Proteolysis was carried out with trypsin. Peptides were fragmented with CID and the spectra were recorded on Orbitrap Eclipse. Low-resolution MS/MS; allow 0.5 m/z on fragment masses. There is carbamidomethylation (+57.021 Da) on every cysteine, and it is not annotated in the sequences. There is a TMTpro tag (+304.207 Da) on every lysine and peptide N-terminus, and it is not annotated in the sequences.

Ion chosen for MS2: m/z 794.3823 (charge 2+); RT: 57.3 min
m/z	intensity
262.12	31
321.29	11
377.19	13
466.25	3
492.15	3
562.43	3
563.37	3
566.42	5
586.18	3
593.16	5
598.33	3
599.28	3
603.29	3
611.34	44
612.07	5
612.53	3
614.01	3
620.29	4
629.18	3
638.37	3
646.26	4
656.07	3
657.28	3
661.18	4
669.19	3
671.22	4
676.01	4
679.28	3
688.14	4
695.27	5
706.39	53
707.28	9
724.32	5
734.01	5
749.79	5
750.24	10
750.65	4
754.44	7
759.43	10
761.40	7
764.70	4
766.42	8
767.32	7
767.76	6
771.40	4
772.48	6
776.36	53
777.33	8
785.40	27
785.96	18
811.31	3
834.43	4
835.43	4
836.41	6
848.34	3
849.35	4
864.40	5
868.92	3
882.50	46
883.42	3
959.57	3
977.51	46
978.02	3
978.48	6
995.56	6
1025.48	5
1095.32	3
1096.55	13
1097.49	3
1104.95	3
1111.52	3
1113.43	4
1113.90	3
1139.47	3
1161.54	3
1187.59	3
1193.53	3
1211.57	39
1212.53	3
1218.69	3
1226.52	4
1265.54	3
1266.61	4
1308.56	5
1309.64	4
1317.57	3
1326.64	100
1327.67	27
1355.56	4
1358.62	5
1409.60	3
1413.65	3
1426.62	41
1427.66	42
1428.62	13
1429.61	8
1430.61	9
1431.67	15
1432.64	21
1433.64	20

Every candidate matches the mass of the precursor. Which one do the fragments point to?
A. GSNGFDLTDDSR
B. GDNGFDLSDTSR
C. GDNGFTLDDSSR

Answer: A
In terms of matched b and y ions, the counts are 18 for A, 6 for B and 6 for C.

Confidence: very high
Peak labels: 262.12 = y2, 377.19 = y3, 492.15 = y4, 563.37 = b3, 603.29 = b4-NH3, 620.29 = b4, 706.39 = y6, 707.28 = y6 iso1, 750.24 = b5-NH3, 785.40 = precursor-H2O²⁺, 864.40 = b6-H2O, 882.50 = b6, 883.42 = b6 iso1, 977.51 = b7-H2O, 995.56 = b7, 1025.48 = y9, 1096.55 = b8, 1097.49 = b8 iso1, 1139.47 = y10, 1193.53 = b9-H2O, 1211.57 = b9, 1212.53 = b9 iso1, 1226.52 = y11, 1308.56 = b10-H2O, 1326.64 = b10, 1327.67 = b10 iso1, 1413.65 = b11